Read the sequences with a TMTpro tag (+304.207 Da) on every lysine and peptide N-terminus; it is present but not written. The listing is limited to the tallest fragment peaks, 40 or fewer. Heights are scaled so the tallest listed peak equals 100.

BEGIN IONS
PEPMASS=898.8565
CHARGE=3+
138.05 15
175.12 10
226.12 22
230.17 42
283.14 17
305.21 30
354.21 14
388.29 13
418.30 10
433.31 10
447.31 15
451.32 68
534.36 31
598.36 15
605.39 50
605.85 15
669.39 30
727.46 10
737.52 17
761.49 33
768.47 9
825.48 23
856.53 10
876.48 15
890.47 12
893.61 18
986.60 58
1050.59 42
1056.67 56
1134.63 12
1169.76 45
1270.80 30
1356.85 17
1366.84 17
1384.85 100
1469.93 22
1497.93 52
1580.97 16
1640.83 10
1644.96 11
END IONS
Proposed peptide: KGVYLTNIM(ox)PQGVAM(ox)K - confident, 99%
Mods: oxidation on M9 and oxidation on M15; Formula: C102[13C]21H207N23[15N]6O32S2; Theoretical neutral mass: 2693.5430 Da; Error: +1.7 ppm; Cleavages seen: 13 of 15; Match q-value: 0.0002; Protein: Na/Pi cotransporter C-terminal-associated protein 1 (Pdzk1, A0A0R4J1V0)
Explained peaks:
- y1, 451.32
- y2, 598.36
- y3, 669.39
- y4, 768.47
- y5, 825.48
- y7, 1050.59
- b1, 737.52
- b3, 893.61
- b3²⁺, 447.31
- b4, 1056.67
- b5, 1169.76
- b6, 1270.80
- b7, 1384.85
- b8, 1497.93
- b9, 1644.96
- y1-H2O, 433.31
- y2-CH4SO, 534.36
- y3-CH4SO, 605.39
- y5-CH4SO, 761.49
- y7-CH4SO, 986.60
- b7-H2O, 1366.84
- b9-CH4SO, 1580.97
- a7, 1356.85
- a8, 1469.93
- internal PQ, 226.12
- internal PQG, 283.14
- intact tag, 305.21

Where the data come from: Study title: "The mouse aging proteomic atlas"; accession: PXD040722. Origin (species): Mus musculus. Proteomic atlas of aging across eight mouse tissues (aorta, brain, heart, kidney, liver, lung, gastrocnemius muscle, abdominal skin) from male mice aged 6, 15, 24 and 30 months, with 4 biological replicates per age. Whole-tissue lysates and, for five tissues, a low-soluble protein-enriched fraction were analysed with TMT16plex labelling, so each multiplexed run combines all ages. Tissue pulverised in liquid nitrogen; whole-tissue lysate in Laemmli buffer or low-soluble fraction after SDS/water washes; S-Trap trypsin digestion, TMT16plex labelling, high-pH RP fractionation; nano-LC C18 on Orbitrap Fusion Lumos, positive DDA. Conditions of this sample: strain: C57BL/6J; genotype: wild type; mixed in run: ages 6, 15, 24 and 30 months. Proteolysis: trypsin. Spectra were acquired on Orbitrap Fusion Lumos.